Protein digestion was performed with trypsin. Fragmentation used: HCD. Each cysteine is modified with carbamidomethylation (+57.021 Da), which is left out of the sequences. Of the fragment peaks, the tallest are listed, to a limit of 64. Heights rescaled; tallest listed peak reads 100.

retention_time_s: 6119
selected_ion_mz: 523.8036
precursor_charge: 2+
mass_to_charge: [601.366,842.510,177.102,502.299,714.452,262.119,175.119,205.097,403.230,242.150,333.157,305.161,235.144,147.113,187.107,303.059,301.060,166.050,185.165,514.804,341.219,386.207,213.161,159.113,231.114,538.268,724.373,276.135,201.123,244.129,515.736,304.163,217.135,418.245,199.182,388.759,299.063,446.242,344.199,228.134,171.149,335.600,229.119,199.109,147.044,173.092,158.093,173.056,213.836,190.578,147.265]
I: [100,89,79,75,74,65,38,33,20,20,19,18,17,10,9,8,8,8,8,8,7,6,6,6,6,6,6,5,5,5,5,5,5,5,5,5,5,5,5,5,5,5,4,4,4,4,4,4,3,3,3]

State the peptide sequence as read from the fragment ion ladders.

A precursor at m/z 523.8036 with charge 2+ means a neutral mass of 1045.593 Da.

The y ions, taken from the C-terminus, build up from water plus a proton (19.018):
y1 175.119: +156.101 = R
y2 304.163: +129.044 = E
y3 403.230: +99.067 = V
y4 502.299: +99.069 = V
y5 601.366: +99.067 = V
y6 714.452: +113.086 = L/I
y 842.510: +128.058 = a mass that would fit Q, or A + G
Gap between the last y ion and the whole peptide (MH+): 204.09 = a mass that would fit F + G

Take a proton (1.007) as the start and read the b series from the N-terminus:
b2 205.097: +204.090 = a mass that would fit F + G
b3 262.119: +57.022 = G
b4 333.157: +71.038 = A
b5 446.242: +113.085 = L/I

The steps fix [gap 204.090]GALVVVER, where a mass stands for residues that they leave open. Each L may be isoleucine.

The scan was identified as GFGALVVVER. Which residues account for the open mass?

The gap of 204.090 is GF, calculated 204.090.
Calculated mass 1045.592 Da; observed 1045.593 Da.

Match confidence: firm
Ions assigned:
158.093	y1-NH3
175.119	y1
177.102	a2
185.165	internal-LV-CO
201.123	internal-VE-CO
205.097	b2
213.161	internal-LV
229.119	internal-VE
242.150	internal-GAL
262.119	b3
276.135	internal-FGA
304.163	y2
305.161	a4
333.157	b4
341.219	internal-GALV
386.207	y3-NH3
403.230	y3
418.245	a5
446.242	b5
502.299	y4
514.804	p-H2O++
601.366	y5
714.452	y6
842.510	y8